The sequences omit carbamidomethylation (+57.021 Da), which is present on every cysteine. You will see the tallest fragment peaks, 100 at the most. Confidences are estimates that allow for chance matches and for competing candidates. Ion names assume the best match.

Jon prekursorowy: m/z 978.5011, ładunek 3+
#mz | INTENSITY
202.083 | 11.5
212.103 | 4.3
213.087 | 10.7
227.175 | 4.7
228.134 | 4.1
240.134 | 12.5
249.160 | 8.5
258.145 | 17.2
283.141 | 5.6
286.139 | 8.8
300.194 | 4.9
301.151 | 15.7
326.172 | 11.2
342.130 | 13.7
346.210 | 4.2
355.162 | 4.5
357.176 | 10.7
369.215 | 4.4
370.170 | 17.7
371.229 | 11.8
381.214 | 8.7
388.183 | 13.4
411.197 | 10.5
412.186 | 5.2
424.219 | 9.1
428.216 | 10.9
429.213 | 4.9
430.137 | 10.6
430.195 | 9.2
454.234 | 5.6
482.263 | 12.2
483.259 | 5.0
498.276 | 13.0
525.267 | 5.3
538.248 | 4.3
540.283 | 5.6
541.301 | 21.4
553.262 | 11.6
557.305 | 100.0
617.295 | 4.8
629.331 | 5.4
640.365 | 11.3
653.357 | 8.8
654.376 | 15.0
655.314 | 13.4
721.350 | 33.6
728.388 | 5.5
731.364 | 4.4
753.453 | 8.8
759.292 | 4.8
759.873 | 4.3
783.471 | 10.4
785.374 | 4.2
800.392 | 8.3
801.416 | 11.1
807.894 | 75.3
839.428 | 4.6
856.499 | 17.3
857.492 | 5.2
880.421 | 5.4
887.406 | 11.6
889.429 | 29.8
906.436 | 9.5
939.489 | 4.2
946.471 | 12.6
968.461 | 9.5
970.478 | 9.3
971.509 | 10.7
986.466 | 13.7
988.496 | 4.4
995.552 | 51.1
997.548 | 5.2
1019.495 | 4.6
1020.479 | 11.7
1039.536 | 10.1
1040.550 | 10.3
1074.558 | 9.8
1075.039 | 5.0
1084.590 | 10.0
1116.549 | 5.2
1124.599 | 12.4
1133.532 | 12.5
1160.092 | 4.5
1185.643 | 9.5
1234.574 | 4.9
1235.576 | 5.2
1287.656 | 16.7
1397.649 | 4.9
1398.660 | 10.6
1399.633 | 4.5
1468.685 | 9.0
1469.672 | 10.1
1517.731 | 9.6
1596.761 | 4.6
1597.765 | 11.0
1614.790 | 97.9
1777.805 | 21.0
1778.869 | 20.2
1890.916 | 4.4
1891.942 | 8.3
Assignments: int. ASV-H2O (240.13), int. ASV (258.15), b(3)-H2O (283.14), int. LDG (286.14), int. SVL (300.19), b(3) (301.15), int. DGLA (357.18), b(4)-H2O (370.17), int. LASV (371.23), y(3) (381.21), b(4) (388.18), int. FTY (412.19), int. PGCD (430.14), int. NSLD (430.20), y(4) (482.26), b(5)-H2O (483.26), y(5) (629.33), b(7)-H2O (655.31), y(6) (728.39), y(14)²⁺ (807.89), b(9)-H2O (839.43), y(7) (856.50), y(15)-H2O²⁺ (880.42), y(15)²⁺ (889.43), y(8) (971.51), y(19)²⁺ (1074.56), y(9) (1084.59), y(10) (1185.64), y(13) (1517.73), y(14)-H2O (1596.76), y(14)-NH3 (1597.77), y(14) (1614.79), y(16) (1890.92)
ID: SVNSLDGLASVLYPGCDTLDKVFTYAK, 90%
Elemental formula: C131H205N31O43S
Precursor error: +9.8 ppm
Explained intensity: 40%
Bonds covered: 15 of 26
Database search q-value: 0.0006
Protein: Fatty acid CoA ligase Acsl3 (ACSL3, O95573)
Observed mass: 2932.481 Da
Residues whose order the peaks leave open: S1-N3, L5-L8, A9-V11, G15-D17, Y25-K27

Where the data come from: The sample was taken from Homo sapiens. The study asks how SIRT6 and the anaphase-promoting complex (APC/C) regulate each other during mitosis. HEK293T cells stably expressing FLAG-tagged SIRT6 or an empty vector were arrested in mitosis with paclitaxel, and anti-FLAG immunoprecipitates were analysed by affinity purification mass spectrometry to find SIRT6 interaction partners. Proteolysis was carried out with trypsin. Data were collected with HCD fragmentation on Q Exactive HF.